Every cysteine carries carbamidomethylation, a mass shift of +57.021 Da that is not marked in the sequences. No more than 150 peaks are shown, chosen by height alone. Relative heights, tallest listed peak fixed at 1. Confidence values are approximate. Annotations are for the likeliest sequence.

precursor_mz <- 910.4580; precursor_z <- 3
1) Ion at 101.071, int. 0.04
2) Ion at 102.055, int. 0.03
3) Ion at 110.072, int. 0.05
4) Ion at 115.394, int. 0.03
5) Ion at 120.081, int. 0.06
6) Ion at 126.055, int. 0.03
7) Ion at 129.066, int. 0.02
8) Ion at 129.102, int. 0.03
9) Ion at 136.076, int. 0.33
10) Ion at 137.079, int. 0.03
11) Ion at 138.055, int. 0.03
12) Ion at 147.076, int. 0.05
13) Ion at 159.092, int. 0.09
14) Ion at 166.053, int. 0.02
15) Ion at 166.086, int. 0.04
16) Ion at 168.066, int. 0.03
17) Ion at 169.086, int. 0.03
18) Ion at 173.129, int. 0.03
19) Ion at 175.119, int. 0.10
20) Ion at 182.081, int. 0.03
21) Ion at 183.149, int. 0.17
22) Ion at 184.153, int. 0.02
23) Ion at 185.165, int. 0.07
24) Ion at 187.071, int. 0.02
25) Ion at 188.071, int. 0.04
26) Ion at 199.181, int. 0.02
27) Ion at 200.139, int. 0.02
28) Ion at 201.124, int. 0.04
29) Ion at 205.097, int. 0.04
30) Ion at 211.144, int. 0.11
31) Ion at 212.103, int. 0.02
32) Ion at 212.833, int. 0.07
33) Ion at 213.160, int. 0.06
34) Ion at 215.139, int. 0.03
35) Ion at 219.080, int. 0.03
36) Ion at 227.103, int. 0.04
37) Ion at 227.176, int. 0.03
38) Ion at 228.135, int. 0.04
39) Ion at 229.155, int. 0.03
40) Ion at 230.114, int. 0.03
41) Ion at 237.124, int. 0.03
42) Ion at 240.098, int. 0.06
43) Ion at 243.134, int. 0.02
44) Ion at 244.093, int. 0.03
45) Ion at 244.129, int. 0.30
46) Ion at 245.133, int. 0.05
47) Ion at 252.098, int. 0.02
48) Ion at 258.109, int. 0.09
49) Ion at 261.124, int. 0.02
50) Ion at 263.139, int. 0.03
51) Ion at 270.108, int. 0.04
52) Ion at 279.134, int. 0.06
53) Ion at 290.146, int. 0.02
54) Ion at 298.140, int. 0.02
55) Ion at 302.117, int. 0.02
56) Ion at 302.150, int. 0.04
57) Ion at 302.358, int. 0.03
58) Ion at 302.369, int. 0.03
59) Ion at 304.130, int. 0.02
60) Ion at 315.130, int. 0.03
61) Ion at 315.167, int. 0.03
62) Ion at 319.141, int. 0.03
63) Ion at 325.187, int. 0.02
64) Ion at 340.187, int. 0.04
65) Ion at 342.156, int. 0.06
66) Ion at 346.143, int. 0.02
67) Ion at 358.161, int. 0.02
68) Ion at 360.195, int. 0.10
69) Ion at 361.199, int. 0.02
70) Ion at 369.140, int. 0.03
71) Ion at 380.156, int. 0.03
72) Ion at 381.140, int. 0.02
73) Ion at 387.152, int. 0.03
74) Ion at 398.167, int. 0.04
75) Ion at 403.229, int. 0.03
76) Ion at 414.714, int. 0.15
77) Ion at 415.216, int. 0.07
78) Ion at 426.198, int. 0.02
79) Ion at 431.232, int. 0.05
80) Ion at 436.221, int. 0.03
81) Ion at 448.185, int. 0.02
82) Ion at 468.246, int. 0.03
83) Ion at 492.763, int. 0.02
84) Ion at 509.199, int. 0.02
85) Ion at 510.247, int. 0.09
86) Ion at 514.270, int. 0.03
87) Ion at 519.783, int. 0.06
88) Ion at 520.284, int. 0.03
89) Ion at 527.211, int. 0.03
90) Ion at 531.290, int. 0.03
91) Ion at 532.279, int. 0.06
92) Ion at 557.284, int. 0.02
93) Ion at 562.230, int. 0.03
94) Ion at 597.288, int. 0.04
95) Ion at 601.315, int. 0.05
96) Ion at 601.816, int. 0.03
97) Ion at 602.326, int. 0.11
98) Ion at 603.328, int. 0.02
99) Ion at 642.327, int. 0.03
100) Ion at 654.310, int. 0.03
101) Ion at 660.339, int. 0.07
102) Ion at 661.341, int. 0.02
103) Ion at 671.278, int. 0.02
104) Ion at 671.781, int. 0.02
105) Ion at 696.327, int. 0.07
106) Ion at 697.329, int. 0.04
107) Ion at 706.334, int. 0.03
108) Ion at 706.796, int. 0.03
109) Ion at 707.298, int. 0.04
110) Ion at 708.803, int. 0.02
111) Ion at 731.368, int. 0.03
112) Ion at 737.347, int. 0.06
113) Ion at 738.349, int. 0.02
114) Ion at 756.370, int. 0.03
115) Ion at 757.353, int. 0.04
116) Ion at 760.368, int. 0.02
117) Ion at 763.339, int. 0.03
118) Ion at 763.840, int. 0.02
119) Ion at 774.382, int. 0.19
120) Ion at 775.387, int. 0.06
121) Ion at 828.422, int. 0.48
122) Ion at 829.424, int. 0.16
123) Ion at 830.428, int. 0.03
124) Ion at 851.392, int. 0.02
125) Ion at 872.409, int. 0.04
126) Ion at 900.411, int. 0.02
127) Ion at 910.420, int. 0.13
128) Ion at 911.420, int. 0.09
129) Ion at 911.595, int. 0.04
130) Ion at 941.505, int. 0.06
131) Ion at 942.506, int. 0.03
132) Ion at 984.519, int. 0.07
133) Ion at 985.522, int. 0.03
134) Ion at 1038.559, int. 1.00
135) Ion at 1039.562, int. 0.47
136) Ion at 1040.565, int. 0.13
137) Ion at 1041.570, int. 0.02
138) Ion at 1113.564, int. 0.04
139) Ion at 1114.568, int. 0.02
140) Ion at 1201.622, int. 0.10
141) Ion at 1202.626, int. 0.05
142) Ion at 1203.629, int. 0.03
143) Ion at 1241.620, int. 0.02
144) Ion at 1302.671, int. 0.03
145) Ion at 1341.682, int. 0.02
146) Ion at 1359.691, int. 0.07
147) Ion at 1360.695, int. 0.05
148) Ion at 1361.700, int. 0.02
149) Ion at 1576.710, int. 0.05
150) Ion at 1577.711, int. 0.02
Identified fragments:
101.071	Q immonium
102.055	E immonium
136.076	Y immonium
137.079	Y immonium M+1
175.119	y_1
183.149	PI-CO internal
184.153	PI-CO internal M+1
185.165	a_2
187.071	EG internal
211.144	PI internal
212.103	NP internal
213.160	b_2
215.139	IE-CO internal
219.080	M(+15.99)A internal
227.103	PE internal
230.114	TQ internal
240.098	EQ-H2O internal
243.134	IE internal
258.109	EQ internal
261.124	YP internal
290.146	y_2
298.140	PEA internal
315.130	QEG internal
325.187	NPI internal
340.187	PIE internal
360.195	b_3
361.199	b_3 M+1
369.140	EQE-H2O internal
387.152	EQE internal
403.229	y_3
414.714	y_7^2
415.216	y_7^2 M+1
426.198	PEAQ internal
431.232	b_4
448.185	M(+15.99)ATQ internal
468.246	PIEQ internal
514.270	b_5-H2O
519.783	y_9^2
520.284	y_9^2 M+1
531.290	y_4
532.279	b_5
597.288	PIEQE internal
601.315	y_10^2
601.816	y_10^2 M+1
602.326	y_5
603.328	y_5 M+1
642.327	b_6-H2O
654.310	PIEQEG internal
660.339	b_6
661.341	b_6 M+1
731.368	y_6
756.370	b_7-H2O
757.353	b_7-NH3
774.382	b_7
775.387	b_7 M+1
828.422	y_7
829.424	y_7 M+1
830.428	y_7 M+2
941.505	y_8
942.506	y_8 M+1
984.519	b_9
985.522	b_9 M+1
1038.559	y_9
1039.562	y_9 M+1
1040.565	y_9 M+2
1041.570	y_9 M+3
1113.564	b_10
1114.568	b_10 M+1
1201.622	y_10
1202.626	y_10 M+1
1203.629	y_10 M+2
1241.620	b_11
1302.671	y_11
1341.682	y_12-H2O
1359.691	y_12
1360.695	y_12 M+1
1361.700	y_12 M+2
Sequence: LVM(+15.99)ATQNPIEQEGTYPLPEAQLDR
Posterior probability: 0.99
Mods: oxidation on M3 | Formula: C118H189N31O41S | Theoretical neutral mass: 2728.3378 Da | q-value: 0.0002 | Termini: one end was not made by the enzyme

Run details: The material is from Legionella pneumophila. Enzyme: trypsin. Instrument: Q Exactive (fragmentation by HCD).